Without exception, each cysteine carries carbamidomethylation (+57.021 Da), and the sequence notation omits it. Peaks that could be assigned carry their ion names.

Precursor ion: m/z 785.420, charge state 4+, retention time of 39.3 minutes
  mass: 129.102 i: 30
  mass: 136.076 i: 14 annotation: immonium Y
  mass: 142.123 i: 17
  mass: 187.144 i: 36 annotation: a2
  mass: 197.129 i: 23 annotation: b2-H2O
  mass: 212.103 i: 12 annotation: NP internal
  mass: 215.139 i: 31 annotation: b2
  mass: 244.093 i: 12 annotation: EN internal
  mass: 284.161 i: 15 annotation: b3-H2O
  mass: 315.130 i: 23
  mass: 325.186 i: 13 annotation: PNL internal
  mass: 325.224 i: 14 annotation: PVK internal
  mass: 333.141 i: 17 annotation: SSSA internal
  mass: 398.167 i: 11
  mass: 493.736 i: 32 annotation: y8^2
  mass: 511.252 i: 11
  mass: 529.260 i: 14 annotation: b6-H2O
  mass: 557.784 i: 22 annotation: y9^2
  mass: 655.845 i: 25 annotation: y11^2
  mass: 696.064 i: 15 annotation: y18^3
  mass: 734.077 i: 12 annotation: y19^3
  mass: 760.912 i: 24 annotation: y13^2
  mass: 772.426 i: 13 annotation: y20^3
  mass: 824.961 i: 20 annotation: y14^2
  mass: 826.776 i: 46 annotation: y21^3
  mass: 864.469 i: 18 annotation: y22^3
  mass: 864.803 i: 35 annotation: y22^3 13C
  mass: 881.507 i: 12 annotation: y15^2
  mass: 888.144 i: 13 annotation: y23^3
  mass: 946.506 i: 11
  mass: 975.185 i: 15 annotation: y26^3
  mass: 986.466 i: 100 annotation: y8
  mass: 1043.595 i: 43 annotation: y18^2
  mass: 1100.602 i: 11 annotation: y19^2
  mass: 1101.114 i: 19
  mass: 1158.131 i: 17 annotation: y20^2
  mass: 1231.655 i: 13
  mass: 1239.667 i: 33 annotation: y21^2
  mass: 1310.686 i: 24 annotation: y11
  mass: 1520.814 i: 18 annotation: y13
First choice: ITSSSAIYDNPNLIKPIPVKPSENQQQR via the M+1 peak
Assignment confidence: 90%
Not ruled out: none close
PTMs: none
Molecular formula: C137H225N39O45
Calculated monoisotopic mass: 3136.6517 Da
Bonds covered: 13 of 27
Protein's organism: Homo sapiens

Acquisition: In terms of species, the sample is from Homo sapiens. The digesting enzyme was trypsin. Fragmentation was done with HCD.